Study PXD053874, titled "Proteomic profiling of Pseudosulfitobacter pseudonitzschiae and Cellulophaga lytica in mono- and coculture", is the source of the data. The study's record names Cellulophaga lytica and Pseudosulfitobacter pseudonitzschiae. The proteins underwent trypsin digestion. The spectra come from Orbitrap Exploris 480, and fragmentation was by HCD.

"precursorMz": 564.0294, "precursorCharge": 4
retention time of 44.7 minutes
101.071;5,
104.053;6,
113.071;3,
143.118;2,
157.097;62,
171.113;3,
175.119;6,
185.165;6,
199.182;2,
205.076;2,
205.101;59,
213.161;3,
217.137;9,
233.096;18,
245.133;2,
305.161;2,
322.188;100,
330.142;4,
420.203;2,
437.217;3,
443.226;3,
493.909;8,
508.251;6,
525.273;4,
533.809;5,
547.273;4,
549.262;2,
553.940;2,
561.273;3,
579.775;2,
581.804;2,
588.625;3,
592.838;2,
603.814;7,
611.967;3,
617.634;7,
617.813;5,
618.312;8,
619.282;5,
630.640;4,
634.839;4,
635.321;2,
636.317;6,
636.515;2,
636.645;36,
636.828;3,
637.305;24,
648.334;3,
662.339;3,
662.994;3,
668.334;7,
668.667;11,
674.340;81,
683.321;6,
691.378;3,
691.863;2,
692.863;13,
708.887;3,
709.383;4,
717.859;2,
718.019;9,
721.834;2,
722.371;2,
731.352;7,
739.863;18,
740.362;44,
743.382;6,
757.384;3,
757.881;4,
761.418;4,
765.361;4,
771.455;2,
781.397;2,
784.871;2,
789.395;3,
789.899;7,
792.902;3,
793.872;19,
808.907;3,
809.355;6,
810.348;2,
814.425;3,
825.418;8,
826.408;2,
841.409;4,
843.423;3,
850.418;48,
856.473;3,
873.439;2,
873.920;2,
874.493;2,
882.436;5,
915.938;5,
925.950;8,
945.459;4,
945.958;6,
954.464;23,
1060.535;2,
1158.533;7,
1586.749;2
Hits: {"TMLGSNAVPIVLPIGDEADFR and a calcium ion in place of two protons (+37.947 Da), position not fixed by the fragments": 0.90}
Protein: Elongation factor G (fusA, F0REZ0)
Species: Cellulophaga lytica
Fragment assignments: 104.053 = imm(M); 175.119 = y1; 205.101 = a2; 233.096 = b2; 305.161 = y2-NH3; 322.188 = y2; 330.142 = int GSNA; 437.217 = y3; 508.251 = y4; 619.282 = y5-H2O; 683.321 = y12-NH3²⁺; 731.352 = y13-H2O²⁺; 740.362 = y13²⁺; 789.899 = y14²⁺; 825.418 = y15²⁺; 873.439 = y16-H2O²⁺; 873.920 = y16-NH3²⁺; 882.436 = y16²⁺; 925.950 = y17²⁺; 945.459 = y18-H2O²⁺; 945.958 = y18-NH3²⁺; 954.464 = y18²⁺